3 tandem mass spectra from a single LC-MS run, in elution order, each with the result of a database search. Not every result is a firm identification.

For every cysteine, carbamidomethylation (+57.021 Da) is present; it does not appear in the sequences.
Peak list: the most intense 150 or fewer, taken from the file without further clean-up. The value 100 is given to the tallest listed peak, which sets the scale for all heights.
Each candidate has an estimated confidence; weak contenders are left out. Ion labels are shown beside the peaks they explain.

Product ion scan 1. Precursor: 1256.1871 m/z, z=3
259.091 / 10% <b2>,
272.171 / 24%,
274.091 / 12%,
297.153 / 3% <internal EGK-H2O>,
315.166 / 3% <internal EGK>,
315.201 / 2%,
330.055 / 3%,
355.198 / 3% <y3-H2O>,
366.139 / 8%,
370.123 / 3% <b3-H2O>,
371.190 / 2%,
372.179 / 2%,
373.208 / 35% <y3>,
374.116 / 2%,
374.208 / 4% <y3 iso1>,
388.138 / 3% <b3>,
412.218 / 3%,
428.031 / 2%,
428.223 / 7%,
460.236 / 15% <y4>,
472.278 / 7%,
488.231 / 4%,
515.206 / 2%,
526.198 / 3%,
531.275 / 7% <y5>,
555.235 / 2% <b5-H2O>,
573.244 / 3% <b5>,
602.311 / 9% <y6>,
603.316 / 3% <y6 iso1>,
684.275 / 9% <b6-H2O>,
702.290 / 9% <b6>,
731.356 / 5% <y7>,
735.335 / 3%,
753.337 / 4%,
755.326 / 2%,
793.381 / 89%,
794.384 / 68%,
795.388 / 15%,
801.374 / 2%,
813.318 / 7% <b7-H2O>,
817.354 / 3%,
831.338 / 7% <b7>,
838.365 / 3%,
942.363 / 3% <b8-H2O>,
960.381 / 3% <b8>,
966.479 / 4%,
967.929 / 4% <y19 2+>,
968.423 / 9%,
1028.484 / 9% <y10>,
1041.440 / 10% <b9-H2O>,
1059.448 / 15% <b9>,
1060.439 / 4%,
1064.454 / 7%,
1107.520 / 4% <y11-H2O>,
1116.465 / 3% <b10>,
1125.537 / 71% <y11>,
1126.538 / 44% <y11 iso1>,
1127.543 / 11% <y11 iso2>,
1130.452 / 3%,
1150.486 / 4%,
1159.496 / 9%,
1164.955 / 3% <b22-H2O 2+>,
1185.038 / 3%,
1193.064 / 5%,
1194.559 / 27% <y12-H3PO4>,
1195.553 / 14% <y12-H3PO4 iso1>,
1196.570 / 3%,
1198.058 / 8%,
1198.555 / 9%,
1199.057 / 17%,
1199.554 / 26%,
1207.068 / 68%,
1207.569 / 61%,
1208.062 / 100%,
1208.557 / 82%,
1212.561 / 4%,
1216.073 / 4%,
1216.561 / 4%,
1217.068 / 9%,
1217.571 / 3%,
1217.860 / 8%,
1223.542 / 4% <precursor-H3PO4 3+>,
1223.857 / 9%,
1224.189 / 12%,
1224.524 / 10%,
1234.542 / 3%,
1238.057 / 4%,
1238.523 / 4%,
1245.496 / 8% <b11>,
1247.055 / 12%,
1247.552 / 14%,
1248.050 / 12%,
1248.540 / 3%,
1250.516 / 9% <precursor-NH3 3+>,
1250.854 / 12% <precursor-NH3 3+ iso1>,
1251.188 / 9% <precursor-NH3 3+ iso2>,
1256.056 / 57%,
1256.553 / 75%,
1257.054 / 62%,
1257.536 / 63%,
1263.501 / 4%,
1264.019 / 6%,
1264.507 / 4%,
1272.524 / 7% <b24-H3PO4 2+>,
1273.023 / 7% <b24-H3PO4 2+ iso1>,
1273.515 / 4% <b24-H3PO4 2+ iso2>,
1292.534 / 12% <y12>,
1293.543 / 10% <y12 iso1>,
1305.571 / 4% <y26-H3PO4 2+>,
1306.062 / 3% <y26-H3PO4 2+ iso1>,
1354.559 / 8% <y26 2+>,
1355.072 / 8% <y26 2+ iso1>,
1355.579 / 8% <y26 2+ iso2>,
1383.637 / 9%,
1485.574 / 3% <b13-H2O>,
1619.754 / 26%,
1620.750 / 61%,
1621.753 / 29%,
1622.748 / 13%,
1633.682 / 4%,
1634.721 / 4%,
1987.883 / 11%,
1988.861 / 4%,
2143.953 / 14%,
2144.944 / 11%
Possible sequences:
1) EEEGKEEEVGEEEEAEGGEEAAKS[Phospho]PPAEEAASPEK (high, 99%)
Monoisotopic mass: 3765.5426 Da | Matched intensity: 27% | Cleavages seen: 18 of 34 | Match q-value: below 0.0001 | Organism: Macaca mulatta | Precursor neutral mass: 3765.539 Da

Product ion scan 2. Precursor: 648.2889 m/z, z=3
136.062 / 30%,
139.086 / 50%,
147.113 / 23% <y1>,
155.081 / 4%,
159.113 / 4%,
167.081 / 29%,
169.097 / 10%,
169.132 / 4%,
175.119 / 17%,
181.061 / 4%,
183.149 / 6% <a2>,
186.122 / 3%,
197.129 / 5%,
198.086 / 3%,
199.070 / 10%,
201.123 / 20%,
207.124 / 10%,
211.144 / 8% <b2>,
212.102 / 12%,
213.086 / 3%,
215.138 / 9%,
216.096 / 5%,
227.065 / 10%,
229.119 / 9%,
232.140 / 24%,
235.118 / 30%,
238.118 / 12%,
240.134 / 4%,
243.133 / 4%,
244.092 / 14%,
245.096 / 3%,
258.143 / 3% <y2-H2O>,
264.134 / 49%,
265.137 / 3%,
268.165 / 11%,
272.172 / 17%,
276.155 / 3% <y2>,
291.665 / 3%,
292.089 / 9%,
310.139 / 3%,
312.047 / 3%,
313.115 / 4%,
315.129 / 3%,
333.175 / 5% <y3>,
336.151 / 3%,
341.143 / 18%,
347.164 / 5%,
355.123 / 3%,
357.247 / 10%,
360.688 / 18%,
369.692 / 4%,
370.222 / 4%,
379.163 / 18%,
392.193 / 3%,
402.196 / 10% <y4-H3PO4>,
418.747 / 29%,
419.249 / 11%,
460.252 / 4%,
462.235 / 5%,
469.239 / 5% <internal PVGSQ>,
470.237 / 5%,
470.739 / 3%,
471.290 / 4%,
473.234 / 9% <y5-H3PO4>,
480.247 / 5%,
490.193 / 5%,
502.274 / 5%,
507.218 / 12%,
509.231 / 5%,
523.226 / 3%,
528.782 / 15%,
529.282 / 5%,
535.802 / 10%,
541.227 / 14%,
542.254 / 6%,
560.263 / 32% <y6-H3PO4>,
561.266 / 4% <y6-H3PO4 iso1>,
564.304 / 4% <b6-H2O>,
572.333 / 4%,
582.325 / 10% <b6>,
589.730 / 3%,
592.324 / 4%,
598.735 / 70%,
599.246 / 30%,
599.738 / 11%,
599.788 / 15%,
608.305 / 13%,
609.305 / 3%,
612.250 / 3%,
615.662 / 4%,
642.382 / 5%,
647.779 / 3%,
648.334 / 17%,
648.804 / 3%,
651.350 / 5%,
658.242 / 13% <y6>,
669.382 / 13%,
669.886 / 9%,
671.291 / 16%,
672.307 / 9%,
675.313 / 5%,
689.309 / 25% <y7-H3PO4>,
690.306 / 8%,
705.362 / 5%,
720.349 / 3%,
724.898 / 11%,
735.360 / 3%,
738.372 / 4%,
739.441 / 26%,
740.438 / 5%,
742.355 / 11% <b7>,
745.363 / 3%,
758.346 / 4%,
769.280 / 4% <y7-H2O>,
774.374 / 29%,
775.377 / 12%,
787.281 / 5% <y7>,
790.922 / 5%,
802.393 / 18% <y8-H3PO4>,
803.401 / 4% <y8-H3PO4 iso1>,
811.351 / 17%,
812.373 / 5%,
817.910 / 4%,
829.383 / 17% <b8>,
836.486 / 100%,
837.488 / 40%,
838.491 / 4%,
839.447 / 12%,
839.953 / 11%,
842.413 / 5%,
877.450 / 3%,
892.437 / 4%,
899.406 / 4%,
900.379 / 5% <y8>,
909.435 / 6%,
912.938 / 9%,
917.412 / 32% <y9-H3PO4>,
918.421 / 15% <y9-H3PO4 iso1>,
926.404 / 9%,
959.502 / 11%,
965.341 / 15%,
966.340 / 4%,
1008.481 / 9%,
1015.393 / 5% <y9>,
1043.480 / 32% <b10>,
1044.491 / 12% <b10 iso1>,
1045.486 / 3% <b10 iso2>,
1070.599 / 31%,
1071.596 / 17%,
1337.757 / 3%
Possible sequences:
1) LPVGSQCSVDLESAS[Phospho]GEK (fairly high, 95%)
Monoisotopic mass: 1941.8391 Da | Matched intensity: 19% | Cleavages seen: 11 of 17 | Precursor neutral mass: 1941.845 Da

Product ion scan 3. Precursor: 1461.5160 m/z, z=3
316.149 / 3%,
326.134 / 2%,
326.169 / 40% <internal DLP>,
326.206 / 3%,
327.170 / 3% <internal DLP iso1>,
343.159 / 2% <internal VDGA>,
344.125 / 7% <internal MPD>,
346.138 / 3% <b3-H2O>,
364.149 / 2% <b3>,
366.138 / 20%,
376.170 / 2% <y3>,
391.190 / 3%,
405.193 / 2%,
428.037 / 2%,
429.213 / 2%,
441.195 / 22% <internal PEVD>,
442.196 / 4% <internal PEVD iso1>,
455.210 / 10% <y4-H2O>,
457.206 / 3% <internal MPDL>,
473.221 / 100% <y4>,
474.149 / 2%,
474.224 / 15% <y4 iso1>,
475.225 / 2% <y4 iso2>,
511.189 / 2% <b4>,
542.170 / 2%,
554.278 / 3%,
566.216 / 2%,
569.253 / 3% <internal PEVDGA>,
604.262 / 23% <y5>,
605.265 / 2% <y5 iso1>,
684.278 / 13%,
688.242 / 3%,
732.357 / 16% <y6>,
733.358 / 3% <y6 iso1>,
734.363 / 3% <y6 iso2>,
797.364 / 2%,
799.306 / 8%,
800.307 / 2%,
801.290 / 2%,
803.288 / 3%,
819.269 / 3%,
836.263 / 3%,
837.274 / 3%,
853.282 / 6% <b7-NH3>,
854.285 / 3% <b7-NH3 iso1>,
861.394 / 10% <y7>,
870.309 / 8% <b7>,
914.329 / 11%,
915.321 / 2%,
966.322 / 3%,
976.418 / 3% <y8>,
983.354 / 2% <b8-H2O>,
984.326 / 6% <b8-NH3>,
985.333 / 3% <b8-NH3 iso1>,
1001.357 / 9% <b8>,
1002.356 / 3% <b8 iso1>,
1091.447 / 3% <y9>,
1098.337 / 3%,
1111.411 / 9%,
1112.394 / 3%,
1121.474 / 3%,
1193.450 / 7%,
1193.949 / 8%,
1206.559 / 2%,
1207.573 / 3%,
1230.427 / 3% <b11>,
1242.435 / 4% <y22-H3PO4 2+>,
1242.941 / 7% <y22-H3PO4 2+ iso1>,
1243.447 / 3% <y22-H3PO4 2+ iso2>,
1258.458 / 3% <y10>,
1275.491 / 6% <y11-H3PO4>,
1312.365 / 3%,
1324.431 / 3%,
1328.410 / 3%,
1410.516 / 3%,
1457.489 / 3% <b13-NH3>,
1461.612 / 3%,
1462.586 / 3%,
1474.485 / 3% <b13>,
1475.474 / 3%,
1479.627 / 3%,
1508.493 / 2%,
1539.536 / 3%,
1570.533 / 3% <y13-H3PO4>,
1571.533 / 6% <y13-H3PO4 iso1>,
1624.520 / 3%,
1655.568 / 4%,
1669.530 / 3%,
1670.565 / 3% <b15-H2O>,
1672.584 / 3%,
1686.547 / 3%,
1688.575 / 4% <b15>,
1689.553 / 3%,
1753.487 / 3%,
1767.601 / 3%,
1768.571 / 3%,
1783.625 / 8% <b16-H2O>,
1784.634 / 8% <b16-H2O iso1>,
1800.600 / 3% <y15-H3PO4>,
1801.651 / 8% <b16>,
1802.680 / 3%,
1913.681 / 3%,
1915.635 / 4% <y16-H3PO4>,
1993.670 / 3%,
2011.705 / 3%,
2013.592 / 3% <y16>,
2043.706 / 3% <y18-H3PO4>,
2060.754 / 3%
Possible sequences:
1) FSEM[Oxidation]MNNMGGDEDVDLPEVDGADDDS[Phospho]QDS[Phospho]DDEKMPDLE (medium, 80%)
2) FSEMM[Oxidation]NNMGGDEDVDLPEVDGADDDS[Phospho]QDS[Phospho]DDEKMPDLE (very low, 20%)
Organism: Macaca mulatta | Precursor neutral mass: 4381.526 Da

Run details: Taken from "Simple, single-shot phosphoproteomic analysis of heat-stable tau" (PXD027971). The study's record names Macaca mulatta and Rattus norvegicus. Sample conditions: material: dorsolateral prefrontal cortex; time: 15.5 years of age; age group: young; extract: heat-stable fraction, TiO2 phosphopeptide enrichment. Cleaved with trypsin. Data acquired on Q Exactive.